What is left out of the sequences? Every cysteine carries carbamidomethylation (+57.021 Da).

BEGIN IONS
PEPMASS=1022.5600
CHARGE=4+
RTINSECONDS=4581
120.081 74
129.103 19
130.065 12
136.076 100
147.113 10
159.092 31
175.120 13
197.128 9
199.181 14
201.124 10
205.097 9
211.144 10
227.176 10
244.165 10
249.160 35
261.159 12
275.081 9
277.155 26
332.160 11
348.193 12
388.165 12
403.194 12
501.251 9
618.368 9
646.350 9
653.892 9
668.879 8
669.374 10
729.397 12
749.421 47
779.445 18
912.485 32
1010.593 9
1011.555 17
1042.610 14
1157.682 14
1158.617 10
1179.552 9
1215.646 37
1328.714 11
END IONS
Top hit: YLAAGAVTLLSLYLLFGYGASLLCNLIGFVYPAYASIK picked at isotope +1
Probability correct: 90%
Other candidates: -
Mods: only the fixed ones
Chemical formula: C198H301N41O50S
Explained intensity: 71%
Cleavages seen: 8 of 37
From protein: Receptor expression-enhancing protein 6 (REEP6, Q96HR9)
Organism: Homo sapiens
Order taken from the database: Y1-L2, A4-I27, P32-I37
Annotated peaks: imm. F (120.081); y1-H2O (129.103); imm. Y (136.076); y1 (147.113); internal-LL-CO (199.181); y4-NH3²⁺ (201.124); internal-FG (205.097); internal-LL (227.176); a2 (249.160); internal-LF (261.159); internal-CN (275.081); b2 (277.155); internal-YPA (332.160); b3 (348.193); internal-LCN (388.165); internal-LLCN (501.251); b8-H2O (729.397); y7 (749.421); y8 (912.485); y9 (1011.555); y10 (1158.617); y11 (1215.646)

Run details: The sample under study is from Homo sapiens. The sample: material: ejaculated spermatozoa. Proteolysis: trypsin. Ion dissociation was performed by HCD.